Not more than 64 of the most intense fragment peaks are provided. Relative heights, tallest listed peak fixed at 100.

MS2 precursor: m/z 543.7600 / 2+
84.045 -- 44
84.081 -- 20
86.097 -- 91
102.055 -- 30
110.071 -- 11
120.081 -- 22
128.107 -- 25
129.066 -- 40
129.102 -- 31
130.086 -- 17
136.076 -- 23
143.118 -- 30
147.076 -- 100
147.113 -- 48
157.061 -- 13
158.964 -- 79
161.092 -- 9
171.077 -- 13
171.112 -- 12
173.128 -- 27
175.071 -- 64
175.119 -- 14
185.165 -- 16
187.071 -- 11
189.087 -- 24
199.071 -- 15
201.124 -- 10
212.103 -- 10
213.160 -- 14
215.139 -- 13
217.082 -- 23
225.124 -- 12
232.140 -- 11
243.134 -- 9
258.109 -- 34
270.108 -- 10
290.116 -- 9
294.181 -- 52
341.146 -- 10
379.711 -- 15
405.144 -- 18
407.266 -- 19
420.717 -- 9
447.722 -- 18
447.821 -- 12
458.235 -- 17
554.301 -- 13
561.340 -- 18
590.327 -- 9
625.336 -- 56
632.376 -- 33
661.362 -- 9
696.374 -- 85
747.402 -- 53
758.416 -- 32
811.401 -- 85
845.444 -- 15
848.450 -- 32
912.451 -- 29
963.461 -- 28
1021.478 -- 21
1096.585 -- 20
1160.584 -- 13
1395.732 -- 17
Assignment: SSTDAAM[Oxidation]IFK
Confidence in the match: 0.99
Lower-ranked matches: -
Mods: oxidation on M7 | Formula: C46H75N11O17S | Theoretical neutral mass: 1085.5063 Da | Precursor error: -0.8 ppm | Share of listed intensity explained: 61% | Backbone bonds with an ion: 8 of 9 | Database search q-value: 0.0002 | Protein match: Vitamin B12-dependent ribonucleotide reductase (nrdZ, A0A060HI75) | Species: Nitrososphaera viennensis
Assigned peaks:
  147.11 y1
  294.18 y2
  407.27 y3
  554.30 y4
  625.34 y5
  696.37 y6
  811.40 y7
  912.45 y8
  175.07 b2
  129.10 y1-18
  130.09 y1-17
  561.34 y5-64
  632.38 y6-64
  747.40 y7-64
  848.45 y8-64
  447.72 y8-18^2
  157.06 b2-18
  258.11 b3-18
  147.08 a2
  161.09 int. ST-28
  171.08 int. ST-18
  187.07 int. DA
  189.09 int. ST
  199.07 int. TD-18
  217.08 int. TD
  290.12 int. AAM[Oxidation]
  405.14 int. DAAM[Oxidation]
  84.08 imm(K-17)
  86.10 imm(L/I)
  120.08 imm(F)

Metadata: Species: Nitrososphaera viennensis EN76. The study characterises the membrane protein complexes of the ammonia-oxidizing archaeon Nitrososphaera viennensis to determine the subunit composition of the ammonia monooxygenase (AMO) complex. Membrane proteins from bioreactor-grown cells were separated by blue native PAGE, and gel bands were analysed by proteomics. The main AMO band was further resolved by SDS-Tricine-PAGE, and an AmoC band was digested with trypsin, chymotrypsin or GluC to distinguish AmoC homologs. Conditions of this sample: strain: EN76; material: membrane fraction; medium: freshwater medium with ammonium chloride and pyruvate; setting: continuous bioreactor culture; extract: n-dodecyl-beta-D-maltoside solubilised membrane proteins, gel bands. The digestion used trypsin. Spectra from Q Exactive HF. The software merged each recognised isotope cluster into one peak at charge 1.